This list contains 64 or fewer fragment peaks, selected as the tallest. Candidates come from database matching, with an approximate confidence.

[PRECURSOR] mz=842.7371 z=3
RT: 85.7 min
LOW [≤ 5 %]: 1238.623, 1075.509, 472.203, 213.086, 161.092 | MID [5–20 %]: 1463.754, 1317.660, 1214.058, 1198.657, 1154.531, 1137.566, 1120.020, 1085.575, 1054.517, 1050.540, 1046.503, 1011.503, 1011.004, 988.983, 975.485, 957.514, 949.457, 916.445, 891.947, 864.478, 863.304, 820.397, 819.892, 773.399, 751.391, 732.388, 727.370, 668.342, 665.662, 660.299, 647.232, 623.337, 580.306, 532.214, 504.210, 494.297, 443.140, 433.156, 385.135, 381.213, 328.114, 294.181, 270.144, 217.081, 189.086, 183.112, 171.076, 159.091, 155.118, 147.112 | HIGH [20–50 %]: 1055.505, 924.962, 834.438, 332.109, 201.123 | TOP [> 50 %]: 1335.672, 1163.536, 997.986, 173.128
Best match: VTSEDPDDGFKPTSGEIQELSFK (firm, 99%)
Precursor error: +3.4 ppm
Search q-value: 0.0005
Precursor neutral mass: 2525.189 Da
Residues the ladder does not order: G9-F10, G15-E16
Assignments:
147.112  y1
294.181  y2
381.213  y3
494.297  y4
623.337  y5
751.391  y6
864.478  y7
1050.540  y9
1137.566  y10
1238.623  y11
1335.672  y12
668.342  y12(2+)
1463.754  y13
732.388  y13(2+)
834.438  y15(2+)
891.947  y16(2+)
949.457  y17(2+)
997.986  y18(2+)
1055.505  y19(2+)
1120.020  y20(2+)
1163.536  y21(2+)
1214.058  y22(2+)
201.123  b2
1317.660  y12-H2O
988.983  y18-H2O(2+)
1046.503  y19-H2O(2+)
1154.531  y21-H2O(2+)
183.112  b2-H2O
270.144  b3-H2O
173.128  a2
161.092  internal TS-CO
171.076  internal TS-H2O
189.086  internal TS
213.086  internal DP
217.081  internal SE
328.114  internal DPD
332.109  internal SED
385.135  internal PDDG
433.156  internal TSED
443.140  internal DPDD
472.203  internal PTSGE
660.299  internal PDDGFK

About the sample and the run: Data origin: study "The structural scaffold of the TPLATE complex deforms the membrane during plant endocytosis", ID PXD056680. Organism of origin: Arabidopsis thaliana. Protease for the digest: trypsin.